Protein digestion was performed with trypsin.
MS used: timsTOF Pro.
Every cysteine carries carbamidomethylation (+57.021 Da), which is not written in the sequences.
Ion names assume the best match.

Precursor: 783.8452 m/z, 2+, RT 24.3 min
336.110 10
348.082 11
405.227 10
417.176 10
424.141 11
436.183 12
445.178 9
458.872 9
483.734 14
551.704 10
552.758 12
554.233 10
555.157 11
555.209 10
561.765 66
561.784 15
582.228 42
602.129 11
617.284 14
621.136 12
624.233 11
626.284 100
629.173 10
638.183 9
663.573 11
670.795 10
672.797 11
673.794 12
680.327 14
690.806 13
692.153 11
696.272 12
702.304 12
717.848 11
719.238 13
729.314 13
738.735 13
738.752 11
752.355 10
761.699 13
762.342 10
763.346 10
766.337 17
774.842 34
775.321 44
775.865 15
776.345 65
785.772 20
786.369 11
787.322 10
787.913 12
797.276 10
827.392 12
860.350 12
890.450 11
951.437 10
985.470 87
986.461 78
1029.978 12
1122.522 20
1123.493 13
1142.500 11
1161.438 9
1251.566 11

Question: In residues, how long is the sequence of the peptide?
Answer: 12 residues long.

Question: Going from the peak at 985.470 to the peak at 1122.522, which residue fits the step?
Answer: A gap of 137.052 fits histidine (H), residue mass 137.059.

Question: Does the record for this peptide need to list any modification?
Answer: Modifications to report: none.

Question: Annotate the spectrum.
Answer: 680.327 y5; 827.392 y6; 985.470 y8; 1122.522 y9; 561.765 y9^2; 1251.566 y10; 626.284 y10^2; 690.806 y11^2; 445.178 b3; 582.228 b4; 552.758 y9-18^2; 617.284 y10-18^2; 417.176 a3; 554.233 a4; 774.842 prec-18^2; 775.321 prec-17^2

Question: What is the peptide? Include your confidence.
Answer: WEEHGTFFETQR
Conf.: high
Next best: none close